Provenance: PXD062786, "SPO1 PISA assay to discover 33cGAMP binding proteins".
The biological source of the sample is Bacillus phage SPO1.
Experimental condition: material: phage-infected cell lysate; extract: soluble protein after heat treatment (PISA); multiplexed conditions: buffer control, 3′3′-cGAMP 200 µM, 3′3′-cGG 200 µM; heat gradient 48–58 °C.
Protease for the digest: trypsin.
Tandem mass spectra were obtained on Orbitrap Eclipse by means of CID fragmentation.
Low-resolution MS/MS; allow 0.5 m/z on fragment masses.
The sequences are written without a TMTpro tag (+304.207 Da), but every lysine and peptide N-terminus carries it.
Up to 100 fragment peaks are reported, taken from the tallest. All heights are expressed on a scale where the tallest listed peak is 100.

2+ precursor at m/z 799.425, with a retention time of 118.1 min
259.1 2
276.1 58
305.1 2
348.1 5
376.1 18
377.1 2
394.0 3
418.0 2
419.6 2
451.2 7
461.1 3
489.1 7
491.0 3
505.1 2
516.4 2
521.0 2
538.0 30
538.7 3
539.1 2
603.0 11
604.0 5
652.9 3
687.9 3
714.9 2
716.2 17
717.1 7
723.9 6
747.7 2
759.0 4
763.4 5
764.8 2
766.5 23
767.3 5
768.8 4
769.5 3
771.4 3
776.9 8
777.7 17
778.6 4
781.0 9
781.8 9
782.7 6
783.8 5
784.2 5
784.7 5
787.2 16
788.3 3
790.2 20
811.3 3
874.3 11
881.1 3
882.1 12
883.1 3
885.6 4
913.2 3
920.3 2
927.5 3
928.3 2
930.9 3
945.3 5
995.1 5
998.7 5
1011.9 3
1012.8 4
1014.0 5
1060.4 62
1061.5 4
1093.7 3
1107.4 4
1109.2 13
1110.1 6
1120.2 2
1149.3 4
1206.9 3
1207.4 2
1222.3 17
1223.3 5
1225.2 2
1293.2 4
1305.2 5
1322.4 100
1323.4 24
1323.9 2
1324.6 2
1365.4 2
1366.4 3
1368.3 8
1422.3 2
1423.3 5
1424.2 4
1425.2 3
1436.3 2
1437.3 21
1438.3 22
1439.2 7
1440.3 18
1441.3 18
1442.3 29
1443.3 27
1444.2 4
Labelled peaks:
- y2, 276.1
- y4, 538.0
- y5, 652.9
- y6, 723.9
- y8, 882.1
- y10, 1109.2
- y11, 1222.3
- b1, 376.1
- b2, 489.1
- b3, 603.0
- b4, 716.2
- b5, 787.2
- b6, 874.3
- b7, 945.3
- b8, 1060.4
- b9, 1207.4
- b10, 1322.4
- y4-NH3, 521.0
- a1, 348.1
- a2, 461.1
- p-H2O 2+, 790.2
- b1 isotope, 377.1
- b3 isotope, 604.0
- b4 isotope, 717.1
- b5 isotope, 788.3
- y8 isotope, 883.1
- b8 isotope, 1061.5
- y10 isotope, 1110.1
- y11 isotope, 1223.3
- b10 isotope, 1323.4
Proposed sequence: AINLASADFDTR, very high, 99%
Chemical formula: C63[13C]7H113N17[15N]2O23
Monoisotopic mass: 1596.8432 Da
Backbone bonds with an ion: 10 of 11
Residues the ladder does not order: T11-R12